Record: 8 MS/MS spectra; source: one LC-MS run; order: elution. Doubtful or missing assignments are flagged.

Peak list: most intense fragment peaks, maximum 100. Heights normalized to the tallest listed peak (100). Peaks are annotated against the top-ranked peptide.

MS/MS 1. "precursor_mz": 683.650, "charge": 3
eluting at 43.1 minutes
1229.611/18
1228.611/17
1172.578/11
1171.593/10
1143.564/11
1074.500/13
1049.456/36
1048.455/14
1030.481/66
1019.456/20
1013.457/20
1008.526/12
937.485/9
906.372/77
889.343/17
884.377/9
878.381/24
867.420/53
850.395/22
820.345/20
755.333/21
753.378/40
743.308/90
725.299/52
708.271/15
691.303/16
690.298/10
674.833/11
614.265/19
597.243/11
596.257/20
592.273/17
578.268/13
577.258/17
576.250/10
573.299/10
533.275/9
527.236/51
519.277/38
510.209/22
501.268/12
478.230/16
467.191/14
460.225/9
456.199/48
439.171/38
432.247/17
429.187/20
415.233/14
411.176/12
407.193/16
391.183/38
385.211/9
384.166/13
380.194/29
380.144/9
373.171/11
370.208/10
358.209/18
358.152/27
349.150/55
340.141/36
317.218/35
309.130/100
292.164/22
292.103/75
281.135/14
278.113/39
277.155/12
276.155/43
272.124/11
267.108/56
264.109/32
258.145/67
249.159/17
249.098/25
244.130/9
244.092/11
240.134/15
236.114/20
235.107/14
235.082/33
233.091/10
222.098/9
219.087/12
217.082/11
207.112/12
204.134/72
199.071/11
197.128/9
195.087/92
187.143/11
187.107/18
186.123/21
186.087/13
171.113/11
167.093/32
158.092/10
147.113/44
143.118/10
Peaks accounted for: 309.130 = b2+ | 743.308 = b6+ | 906.372 = b7+ | 292.103 = b2-NH3+ | 258.145 = y2-H2O+ | 1030.481 = y8+ | 349.150 = int. YNA | 867.420 = y7+ | 725.299 = b6-H2O+ | 527.236 = b4+ | 456.199 = b3+ | 147.113 = y1+ | 276.155 = y2+ | 753.378 = y6+ | 278.113 = int. YN | 439.171 = b3-NH3+ | 391.183 = y3+ | 519.277 = y4+ | 878.381 = a7+ | 510.209 = b4-NH3+ | 850.395 = y7-NH3+ | 292.164 = int. YK | 596.257 = b5-H2O+ | 1019.456 = b8+ | 1013.457 = y8-NH3+ | 614.265 = b5+ | 889.343 = b7-NH3+ | 249.159 = int. YI-CO | 407.193 = int. YKD | 478.230 = int. AYKD | 235.107 = int. AY | 281.135 = a2+ | 186.087 = int. NA | 501.268 = y4-H2O+ | 277.155 = int. YI | 207.112 = int. AY-CO | 1143.564 = y9+ | 217.082 = int. SE | 199.071 = int. SE-H2O | 597.243 = b5-NH3+ | 373.171 = y3-H2O+ | 158.092 = int. NA-CO | 380.144 = int. SEY | 244.130 = int. KD
Candidate peptides:
1) [+57.0215]-NHFASEYIYNAYKDEK	weak, 50%
2) NH[+57.0215]FASEYIYNAYKDEK	very weak, 25%
Localization is not certain.

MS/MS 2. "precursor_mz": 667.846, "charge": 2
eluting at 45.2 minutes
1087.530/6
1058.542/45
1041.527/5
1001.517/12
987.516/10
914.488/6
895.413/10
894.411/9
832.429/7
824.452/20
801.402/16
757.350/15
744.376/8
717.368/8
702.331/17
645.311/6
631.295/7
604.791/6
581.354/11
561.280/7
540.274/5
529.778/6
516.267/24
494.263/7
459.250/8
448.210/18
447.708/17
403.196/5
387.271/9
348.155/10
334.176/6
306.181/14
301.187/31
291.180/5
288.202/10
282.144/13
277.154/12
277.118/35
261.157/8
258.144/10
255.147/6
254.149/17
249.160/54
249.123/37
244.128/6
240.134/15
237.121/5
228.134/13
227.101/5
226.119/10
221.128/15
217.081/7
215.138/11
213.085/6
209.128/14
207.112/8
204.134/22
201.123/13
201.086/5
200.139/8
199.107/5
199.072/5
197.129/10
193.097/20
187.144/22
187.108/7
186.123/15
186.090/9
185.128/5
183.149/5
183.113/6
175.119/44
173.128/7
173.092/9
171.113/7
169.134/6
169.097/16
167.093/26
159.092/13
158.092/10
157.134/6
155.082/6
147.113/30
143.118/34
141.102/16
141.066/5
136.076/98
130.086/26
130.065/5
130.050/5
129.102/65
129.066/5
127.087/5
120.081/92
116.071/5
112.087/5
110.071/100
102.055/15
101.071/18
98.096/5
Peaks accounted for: 110.071 = imm H | 136.076 = imm Y | 120.081 = imm F | 249.160 = a2+ | 1058.542 = y9+ | 175.119 = y1+ | 516.267 = y3+ | 702.331 = y5+ | 801.402 = y6+ | 240.134 = int. IGS-H2O | 306.181 = a3+ | 277.154 = b2+ | 1001.517 = y8+ | 158.092 = y1-NH3+ | 258.144 = int. IGS | 631.295 = y4+ | 914.488 = y7+ | 529.778 = y9++ | 334.176 = b3+ | 403.196 = b4-H2O+ | 112.087 = imm R-NH3
Candidate peptides:
1) YIGSLVADFH[+57.0215]R	moderate, 70%

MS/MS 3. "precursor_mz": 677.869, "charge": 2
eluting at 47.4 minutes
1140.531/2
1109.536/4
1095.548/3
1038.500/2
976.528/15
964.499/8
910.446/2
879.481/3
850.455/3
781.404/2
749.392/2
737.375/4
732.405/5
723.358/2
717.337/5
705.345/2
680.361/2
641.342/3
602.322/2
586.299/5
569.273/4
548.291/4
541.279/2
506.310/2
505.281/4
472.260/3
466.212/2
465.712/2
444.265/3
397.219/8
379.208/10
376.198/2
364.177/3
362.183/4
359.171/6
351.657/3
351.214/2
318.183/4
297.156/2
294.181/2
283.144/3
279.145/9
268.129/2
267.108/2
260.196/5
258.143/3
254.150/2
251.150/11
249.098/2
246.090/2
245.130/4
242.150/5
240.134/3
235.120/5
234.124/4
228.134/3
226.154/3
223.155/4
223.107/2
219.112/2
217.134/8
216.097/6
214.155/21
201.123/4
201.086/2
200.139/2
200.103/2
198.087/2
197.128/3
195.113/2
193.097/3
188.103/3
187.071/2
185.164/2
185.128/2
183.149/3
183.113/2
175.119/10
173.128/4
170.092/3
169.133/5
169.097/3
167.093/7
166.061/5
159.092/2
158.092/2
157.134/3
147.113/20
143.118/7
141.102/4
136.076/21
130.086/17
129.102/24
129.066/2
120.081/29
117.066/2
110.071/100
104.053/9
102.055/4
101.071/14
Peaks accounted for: 110.071 = imm H | 120.081 = imm F | 129.102 = y1-H2O+ | 214.155 = a2+ | 147.113 = y1+ | 130.086 = y1-NH3+ | 976.528 = y9+ | 101.071 = a1+ | 251.150 = int. LH | 379.208 = b3+ | 104.053 = imm M | 964.499 = b9+ | 217.134 = int. PF-CO | 359.171 = int. PFGG | 260.196 = y2+ | 235.120 = int. HP | 732.405 = y7+ | 586.299 = int. PFGGIN | 242.150 = b2+ | 245.130 = int. PF | 505.281 = y4+ | 737.375 = b7+ | 223.155 = int. LH-CO | 879.481 = y8+ | 228.134 = int. IN | 850.455 = b8+ | 472.260 = int. INMI | 1095.548 = b10+ | 200.139 = int. IN-CO | 129.066 = b1+ | 246.090 = int. NM | 351.214 = a3+
Candidate peptides:
1) [+57.0215]-ALHPFGGINMIK	moderate, 70%
2) ALH[+57.0215]PFGGINMIK	very weak, 10%
Localization is not certain.

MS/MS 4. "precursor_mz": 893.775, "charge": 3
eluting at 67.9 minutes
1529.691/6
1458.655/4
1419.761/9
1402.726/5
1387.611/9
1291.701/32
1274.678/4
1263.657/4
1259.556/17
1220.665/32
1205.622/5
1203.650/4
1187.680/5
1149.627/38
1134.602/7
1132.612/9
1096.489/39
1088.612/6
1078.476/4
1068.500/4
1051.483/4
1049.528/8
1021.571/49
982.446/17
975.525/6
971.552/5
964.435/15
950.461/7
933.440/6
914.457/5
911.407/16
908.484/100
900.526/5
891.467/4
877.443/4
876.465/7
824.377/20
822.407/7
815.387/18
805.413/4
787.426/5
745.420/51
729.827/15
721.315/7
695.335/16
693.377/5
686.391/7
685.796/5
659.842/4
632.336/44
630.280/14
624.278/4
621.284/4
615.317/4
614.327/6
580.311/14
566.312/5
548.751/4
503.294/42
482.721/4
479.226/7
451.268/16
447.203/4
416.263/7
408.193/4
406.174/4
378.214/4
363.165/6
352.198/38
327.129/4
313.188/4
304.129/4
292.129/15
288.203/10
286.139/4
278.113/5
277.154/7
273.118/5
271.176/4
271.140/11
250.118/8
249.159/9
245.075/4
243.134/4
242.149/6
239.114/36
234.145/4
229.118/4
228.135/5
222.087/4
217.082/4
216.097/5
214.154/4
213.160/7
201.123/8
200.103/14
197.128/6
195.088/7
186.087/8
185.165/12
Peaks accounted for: 908.484 = y7+ | 745.420 = y6+ | 1021.571 = y8+ | 632.336 = y5+ | 503.294 = y4+ | 1096.489 = b10+ | 352.198 = b3+ | 1149.627 = y9+ | 239.114 = b2+ | 1291.701 = y11+ | 1220.665 = y10+ | 824.377 = b7+ | 982.446 = b9+ | 1259.556 = b11+ | 911.407 = b8+ | 451.268 = b4+ | 695.335 = b6+ | 964.435 = b9-H2O+ | 292.129 = int. YQ | 729.827 = b13++ | 580.311 = b5+ | 200.103 = int. QA | 630.280 = b11++ | 185.165 = int. LV-CO | 271.140 = int. QAA | 288.203 = y2+ | 1419.761 = y12+ | 249.159 = int. LY-CO | 1387.611 = b12+ | 186.087 = int. AN | 250.118 = int. NY-CO | 201.123 = int. VE-CO | 416.263 = y3+ | 721.315 = b13-NH3++ | 277.154 = int. LY | 213.160 = int. LV | 242.149 = int. QL | 1529.691 = b14+ | 614.327 = y5-H2O+ | 363.165 = int. YQA | 278.113 = int. NY | 1402.726 = y12-NH3+ | 216.097 = int. SQ | 685.796 = b12-NH3++ | 273.118 = int. SAN | 566.312 = y9-H2O++ | 313.188 = int. AQL | 1458.655 = b13+ | 245.075 = int. ED | 214.154 = int. QL-CO | 447.203 = b8-H2O++ | 1078.476 = b10-H2O+ | 1274.678 = y11-NH3+ | 271.176 = y2-NH3+ | 482.721 = b9-H2O++ | 548.751 = b10++ | 243.134 = int. IE | 1068.500 = a10+ | 406.174 = int. NYQ | 217.082 = int. ES | 229.118 = int. VE
Candidate peptides:
1) THLVEDESANYQAAQLYIESQLR via the M+1 peak	very strong, 99%
Calculated mass: 2677.2984 Da
Intensity explained: 81%
Residues the ladder does not order: T1-H2, L22-R23

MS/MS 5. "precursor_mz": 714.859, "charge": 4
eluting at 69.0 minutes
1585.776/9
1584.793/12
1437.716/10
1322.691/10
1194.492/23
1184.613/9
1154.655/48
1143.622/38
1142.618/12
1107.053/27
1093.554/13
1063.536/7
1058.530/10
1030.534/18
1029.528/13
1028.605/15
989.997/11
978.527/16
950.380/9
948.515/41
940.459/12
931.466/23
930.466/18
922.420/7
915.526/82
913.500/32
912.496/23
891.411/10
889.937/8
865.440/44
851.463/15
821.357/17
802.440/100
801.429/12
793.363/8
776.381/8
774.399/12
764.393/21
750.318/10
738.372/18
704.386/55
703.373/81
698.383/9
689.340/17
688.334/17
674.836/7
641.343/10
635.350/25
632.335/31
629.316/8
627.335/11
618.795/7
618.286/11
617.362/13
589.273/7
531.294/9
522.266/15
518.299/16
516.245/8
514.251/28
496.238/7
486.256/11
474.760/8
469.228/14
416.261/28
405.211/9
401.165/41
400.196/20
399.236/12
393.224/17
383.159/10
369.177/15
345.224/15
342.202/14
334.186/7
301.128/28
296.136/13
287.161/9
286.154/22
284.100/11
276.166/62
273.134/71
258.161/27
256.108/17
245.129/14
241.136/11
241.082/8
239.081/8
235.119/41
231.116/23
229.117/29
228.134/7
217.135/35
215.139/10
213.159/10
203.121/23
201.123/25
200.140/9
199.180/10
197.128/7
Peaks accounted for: 273.134 = a2+ | 865.440 = y7+ | 301.128 = b2+ | 1107.053 = y18++ | 635.350 = y5+ | 931.466 = y15-H2O++ | 764.393 = y6+ | 400.196 = b3+ | 738.372 = y18+++ | 393.224 = y3+ | 978.527 = y8+ | 522.266 = y4+ | 1093.554 = y9+ | 940.459 = y15++ | 1584.793 = y13+ | 989.997 = y16++ | 284.100 = b2-NH3+ | 1322.691 = y11+ | 1437.716 = y12+ | 1058.530 = y17++ | 776.381 = int. PHVTH[+57.0215]F | 889.937 = y14++ | 629.316 = int. PHVTH[+57.0215] | 334.186 = int. PHV
Candidate peptides:
1) NWVMIPHVTH[+57.0215]FDKTDITELEAFR	strong, 90%
Calculated mass: 2855.4065 Da
Intensity explained: 23%
Residues the ladder does not order: N1-W2, M4-I5, K13-T14, A21-R23

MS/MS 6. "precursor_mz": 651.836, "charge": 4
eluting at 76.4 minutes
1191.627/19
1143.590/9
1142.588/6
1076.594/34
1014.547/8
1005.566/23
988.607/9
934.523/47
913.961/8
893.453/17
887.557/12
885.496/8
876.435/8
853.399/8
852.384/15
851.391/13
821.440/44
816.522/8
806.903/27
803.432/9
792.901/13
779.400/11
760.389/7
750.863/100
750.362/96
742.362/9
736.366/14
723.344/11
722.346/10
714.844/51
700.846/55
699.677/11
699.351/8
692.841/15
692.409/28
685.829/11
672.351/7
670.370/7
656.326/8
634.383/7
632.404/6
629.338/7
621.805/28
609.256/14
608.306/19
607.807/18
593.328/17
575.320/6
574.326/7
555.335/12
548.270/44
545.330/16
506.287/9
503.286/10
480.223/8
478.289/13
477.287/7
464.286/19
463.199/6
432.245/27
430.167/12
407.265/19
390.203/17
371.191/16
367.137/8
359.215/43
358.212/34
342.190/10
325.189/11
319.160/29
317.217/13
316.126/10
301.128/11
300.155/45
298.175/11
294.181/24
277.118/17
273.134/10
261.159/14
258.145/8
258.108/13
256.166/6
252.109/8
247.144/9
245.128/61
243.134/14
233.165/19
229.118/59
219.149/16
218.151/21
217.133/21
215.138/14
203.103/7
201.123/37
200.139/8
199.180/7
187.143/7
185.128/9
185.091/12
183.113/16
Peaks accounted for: 750.863 = b12++ isotope | 750.362 = b12++ | 714.844 = b11++ | 548.270 = b9++ | 201.123 = y2-NH3+ | 621.805 = b10++ | 806.903 = b13++ | 218.151 = y2+ | 464.286 = y4+ | 593.328 = y5+ | 390.203 = y6++ | 893.453 = y7+ | 317.217 = y3+ | 779.400 = y6+ | 200.139 = y2-H2O+ | 876.435 = y7-NH3+ | 575.320 = y5-H2O+ | 463.199 = int. WEF
Candidate peptides:
1) [+57.0215]-NARPGYLEHFWALVNWEFVAK	weak, 55%
2) NARPGYLEH[+57.0215]FWALVNWEFVAK	very weak, 15%
Localization is not certain.

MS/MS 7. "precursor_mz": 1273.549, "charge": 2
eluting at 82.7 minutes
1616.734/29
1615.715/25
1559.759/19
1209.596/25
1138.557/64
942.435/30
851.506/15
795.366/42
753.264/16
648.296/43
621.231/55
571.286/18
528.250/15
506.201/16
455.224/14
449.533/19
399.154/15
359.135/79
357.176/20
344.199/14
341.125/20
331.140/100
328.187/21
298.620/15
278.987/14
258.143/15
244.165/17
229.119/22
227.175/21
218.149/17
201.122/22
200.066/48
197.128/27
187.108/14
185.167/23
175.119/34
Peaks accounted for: 331.140 = a2+ | 359.135 = b2+ | 1138.557 = y11+ | 621.231 = b4+ | 648.296 = y7+ | 795.366 = y8+ | 942.435 = y9+ | 197.128 = int. PV | 1209.596 = y12+ | 201.122 = y2-NH3+ | 341.125 = b2-H2O+ | 218.149 = y2+ | 506.201 = b3+ | 344.199 = int. PVF
Candidate peptides:
1) [+57.0215]-DWFDFYGYADAPVFFGGNSDAK	very weak, 35%

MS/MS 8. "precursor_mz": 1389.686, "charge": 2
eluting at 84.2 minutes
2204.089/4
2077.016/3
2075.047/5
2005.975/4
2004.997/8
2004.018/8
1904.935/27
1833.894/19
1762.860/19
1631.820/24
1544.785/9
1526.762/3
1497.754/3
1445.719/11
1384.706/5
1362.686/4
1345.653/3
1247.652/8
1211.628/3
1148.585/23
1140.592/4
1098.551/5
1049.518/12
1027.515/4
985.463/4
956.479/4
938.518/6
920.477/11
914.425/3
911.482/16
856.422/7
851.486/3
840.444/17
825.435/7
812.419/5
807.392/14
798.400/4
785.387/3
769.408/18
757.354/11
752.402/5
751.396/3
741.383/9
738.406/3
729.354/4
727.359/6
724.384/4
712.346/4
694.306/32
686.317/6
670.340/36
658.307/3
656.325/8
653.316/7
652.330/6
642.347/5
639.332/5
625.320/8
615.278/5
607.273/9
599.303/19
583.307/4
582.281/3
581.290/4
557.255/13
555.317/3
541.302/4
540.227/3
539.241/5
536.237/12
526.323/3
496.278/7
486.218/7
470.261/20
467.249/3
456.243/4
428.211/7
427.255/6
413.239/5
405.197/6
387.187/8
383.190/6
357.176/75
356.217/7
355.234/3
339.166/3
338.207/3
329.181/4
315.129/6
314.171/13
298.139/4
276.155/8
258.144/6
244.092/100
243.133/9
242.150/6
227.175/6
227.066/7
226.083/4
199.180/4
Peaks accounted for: nothing assigned
Candidate peptides: no reliable match

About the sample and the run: Sampled organism(s): Escherichia coli. The proteins underwent trypsin digestion. The spectra come from Q Exactive, and fragmentation was by HCD.